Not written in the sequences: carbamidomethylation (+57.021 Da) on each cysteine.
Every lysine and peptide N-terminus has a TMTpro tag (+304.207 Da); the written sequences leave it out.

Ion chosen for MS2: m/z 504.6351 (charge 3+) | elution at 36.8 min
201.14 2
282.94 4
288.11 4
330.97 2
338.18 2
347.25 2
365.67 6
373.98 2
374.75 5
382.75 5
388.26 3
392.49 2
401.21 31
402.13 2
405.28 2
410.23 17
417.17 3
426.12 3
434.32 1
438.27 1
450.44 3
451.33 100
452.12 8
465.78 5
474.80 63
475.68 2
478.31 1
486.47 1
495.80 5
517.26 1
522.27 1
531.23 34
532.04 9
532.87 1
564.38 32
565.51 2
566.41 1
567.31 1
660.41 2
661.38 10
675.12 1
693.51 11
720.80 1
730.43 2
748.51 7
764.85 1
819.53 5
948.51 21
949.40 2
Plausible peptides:
- QVESAELK	99%
Modifications: only the fixed ones
Chemical formula: C54[13C]14H116N12[15N]4O21
Error: -1.1 ppm
Share of listed intensity explained: 84%
Cleavages seen: 5 of 7
Protein: Mitotic spindle assembly checkpoint protein MAD1 (MAD1L1, Q9Y6D9)
Order not fixed by the main ion series: Q1-E3
Peaks accounted for: 282.94 (y2++), 365.67 (b4-H2O++), 374.75 (b4++), 382.75 (y4++), 401.21 (b5-H2O++), 410.23 (b5++), 451.33 (y1), 465.78 (b6-H2O++), 474.80 (b6++), 531.23 (b7++), 564.38 (y2), 565.51 (y2 13C), 661.38 (b3), 693.51 (y3), 730.43 (b4-H2O), 748.51 (b4), 819.53 (b5), 948.51 (b6), 949.40 (b6 13C)

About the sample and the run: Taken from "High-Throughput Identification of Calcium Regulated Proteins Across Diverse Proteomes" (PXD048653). Taxon: Homo sapiens. Conditions of this sample: strain: HEK293T; material: cell lysate, soluble fraction after heating; treatment: thermal gradient 42-62 °C (PISA); fraction: 2. The enzyme used for digestion was trypsin. Instrument: Orbitrap Eclipse (fragmentation by CID). Fragment masses are of low resolution, good to about 0.5 m/z.